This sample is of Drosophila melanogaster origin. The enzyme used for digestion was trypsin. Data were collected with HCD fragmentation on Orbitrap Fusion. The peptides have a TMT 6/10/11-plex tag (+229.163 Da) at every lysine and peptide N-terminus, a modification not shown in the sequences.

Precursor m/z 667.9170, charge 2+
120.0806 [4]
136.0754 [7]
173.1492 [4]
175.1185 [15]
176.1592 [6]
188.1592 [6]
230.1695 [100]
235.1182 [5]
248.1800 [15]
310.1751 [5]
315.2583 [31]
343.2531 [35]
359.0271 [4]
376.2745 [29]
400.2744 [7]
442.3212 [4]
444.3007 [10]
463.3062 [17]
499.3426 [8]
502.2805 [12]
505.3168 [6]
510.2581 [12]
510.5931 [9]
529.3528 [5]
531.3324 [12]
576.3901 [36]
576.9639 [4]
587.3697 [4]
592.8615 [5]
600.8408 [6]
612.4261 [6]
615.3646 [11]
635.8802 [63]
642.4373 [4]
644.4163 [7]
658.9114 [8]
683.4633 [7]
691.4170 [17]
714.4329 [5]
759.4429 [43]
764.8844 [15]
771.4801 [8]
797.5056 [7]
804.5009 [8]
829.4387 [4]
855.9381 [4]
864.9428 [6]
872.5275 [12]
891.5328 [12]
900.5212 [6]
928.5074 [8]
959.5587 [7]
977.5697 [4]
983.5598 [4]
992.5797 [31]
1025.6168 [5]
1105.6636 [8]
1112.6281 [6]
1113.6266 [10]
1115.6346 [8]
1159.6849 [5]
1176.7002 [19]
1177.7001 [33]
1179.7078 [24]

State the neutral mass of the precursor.
1333.819 Da, found by subtracting 1.00728 from the m/z and multiplying the difference by 2.

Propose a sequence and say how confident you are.
#1 ITSLDLSK	99%

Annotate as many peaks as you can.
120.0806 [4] [n/a]
136.0754 [7] [n/a]
173.1492 [4] [n/a]
175.1185 [15] [n/a]
176.1592 [6] [n/a]
188.1592 [6] [n/a]
230.1695 [100] [cleaved tag]
235.1182 [5] [n/a]
248.1800 [15] [n/a]
310.1751 [5] [n/a]
315.2583 [31] [a_1]
343.2531 [35] [b_1]
359.0271 [4] [n/a]
376.2745 [29] [y_1]
400.2744 [7] [n/a]
442.3212 [4] [n/a]
444.3007 [10] [b_2]
463.3062 [17] [y_2]
499.3426 [8] [n/a]
502.2805 [12] [n/a]
505.3168 [6] [n/a]
510.2581 [12] [n/a]
510.5931 [9] [n/a]
529.3528 [5] [n/a]
531.3324 [12] [b_3]
576.3901 [36] [y_3]
576.9639 [4] [n/a]
587.3697 [4] [n/a]
592.8615 [5] [n/a]
600.8408 [6] [n/a]
612.4261 [6] [n/a]
615.3646 [11] [n/a]
635.8802 [63] [n/a]
642.4373 [4] [n/a]
644.4163 [7] [b_4]
658.9114 [8] [p-H2O++]
683.4633 [7] [n/a]
691.4170 [17] [y_4]
714.4329 [5] [n/a]
759.4429 [43] [b_5]
764.8844 [15] [n/a]
771.4801 [8] [n/a]
797.5056 [7] [n/a]
804.5009 [8] [y_5]
829.4387 [4] [n/a]
855.9381 [4] [n/a]
864.9428 [6] [n/a]
872.5275 [12] [b_6]
891.5328 [12] [y_6]
900.5212 [6] [n/a]
928.5074 [8] [n/a]
959.5587 [7] [b_7]
977.5697 [4] [n/a]
983.5598 [4] [n/a]
992.5797 [31] [y_7]
1025.6168 [5] [n/a]
1105.6636 [8] [n/a]
1112.6281 [6] [n/a]
1113.6266 [10] [n/a]
1115.6346 [8] [n/a]
1159.6849 [5] [n/a]
1176.7002 [19] [n/a]
1177.7001 [33] [n/a]
1179.7078 [24] [n/a]